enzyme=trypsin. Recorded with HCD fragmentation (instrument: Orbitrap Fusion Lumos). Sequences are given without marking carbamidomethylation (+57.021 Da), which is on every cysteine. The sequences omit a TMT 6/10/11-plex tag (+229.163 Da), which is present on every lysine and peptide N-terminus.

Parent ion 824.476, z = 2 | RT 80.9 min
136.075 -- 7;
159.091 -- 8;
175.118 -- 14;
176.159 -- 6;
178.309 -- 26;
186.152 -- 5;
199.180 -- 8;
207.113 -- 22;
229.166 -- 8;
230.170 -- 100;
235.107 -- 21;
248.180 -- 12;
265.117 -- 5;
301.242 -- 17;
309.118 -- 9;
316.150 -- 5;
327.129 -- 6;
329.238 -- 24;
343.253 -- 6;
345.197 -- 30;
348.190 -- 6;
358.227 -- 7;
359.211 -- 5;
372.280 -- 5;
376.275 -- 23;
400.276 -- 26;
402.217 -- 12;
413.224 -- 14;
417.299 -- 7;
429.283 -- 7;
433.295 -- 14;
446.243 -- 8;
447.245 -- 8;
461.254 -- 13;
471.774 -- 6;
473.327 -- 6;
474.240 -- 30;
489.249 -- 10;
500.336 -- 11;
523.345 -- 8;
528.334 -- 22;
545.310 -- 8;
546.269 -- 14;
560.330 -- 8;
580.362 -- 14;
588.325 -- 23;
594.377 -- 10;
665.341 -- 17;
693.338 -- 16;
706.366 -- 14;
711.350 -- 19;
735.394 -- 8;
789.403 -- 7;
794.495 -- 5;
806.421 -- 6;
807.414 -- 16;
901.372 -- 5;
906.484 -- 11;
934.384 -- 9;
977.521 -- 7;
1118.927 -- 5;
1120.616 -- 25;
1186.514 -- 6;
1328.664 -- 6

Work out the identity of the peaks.
y_1 +K = 376.275 | y_2 +G = 433.295 | y_3 +F = 580.362 | y_5 +TI = 794.495 | y_9 = 1120.616 | b_1 +V = 329.238 | b_2 +A = 400.276 | b_3 +Q = 528.334 | a_1 = 301.242 | a_2 = 372.280 | a_3 = 500.336 | internal PGGD = 327.129 | tag ion = 230.170

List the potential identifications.
VAQPGGDTIFGK (confidence 0.99)

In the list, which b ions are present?
b1, b2 and b3.